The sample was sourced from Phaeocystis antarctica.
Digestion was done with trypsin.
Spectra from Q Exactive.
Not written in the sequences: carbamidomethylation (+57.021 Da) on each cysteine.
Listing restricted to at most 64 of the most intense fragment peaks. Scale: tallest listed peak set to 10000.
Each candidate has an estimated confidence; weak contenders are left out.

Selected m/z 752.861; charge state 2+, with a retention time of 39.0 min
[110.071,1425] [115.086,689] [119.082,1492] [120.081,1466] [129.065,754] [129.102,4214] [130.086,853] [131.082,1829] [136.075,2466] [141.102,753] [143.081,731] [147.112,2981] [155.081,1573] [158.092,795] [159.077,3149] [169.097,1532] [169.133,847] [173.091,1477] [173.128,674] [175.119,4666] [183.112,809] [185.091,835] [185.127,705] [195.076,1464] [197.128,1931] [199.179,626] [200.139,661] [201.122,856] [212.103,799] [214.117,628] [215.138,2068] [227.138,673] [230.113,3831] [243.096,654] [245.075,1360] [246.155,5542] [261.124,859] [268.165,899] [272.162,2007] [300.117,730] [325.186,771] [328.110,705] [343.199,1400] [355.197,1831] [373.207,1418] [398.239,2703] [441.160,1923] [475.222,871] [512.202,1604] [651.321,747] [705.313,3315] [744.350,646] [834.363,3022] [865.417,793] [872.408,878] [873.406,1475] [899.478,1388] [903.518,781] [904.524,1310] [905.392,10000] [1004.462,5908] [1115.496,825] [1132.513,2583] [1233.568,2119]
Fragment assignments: 175.119 is y1 +R, 246.155 is y2 +A, 475.222 is y4 +ND, 705.313 is y6 +TE, 834.363 is y7 +E, 905.392 is y8 +A, 1004.462 is y9 +V, 1132.513 is y10 +Q, 1233.568 is y11 +T, 159.077 is b2 +SA, 272.162 is b3 +L, 373.207 is b4 +T, 158.092 is y1-NH3, 1115.496 is y10-NH3, 355.197 is b4-H2O, 131.082 is a2, 744.350 is prec-NH3²⁺, 185.127 is int AL, 197.128 is int LT-H2O, 212.103 is int TQ-H2O, 215.138 is int LT, 230.113 is int TQ, 325.186 is int LTQ-H2O, 343.199 is int LTQ
Sequence: SALTQVAETENDAR (firm)
Modified residues: none; Formula: C60H101N19O26; Theoretical neutral mass: 1503.7165 Da; Explained intensity: 56%; Bond coverage: 10 of 13; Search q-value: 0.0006; Protein: Uncharacterized protein (PANT1444_LOCUS1654, A0A7S0DYN5); Species: Phaeocystis antarctica; Cleavage: one end was not made by the enzyme; Residues whose order the peaks leave open: S1-A2, T9-E10, N11-D12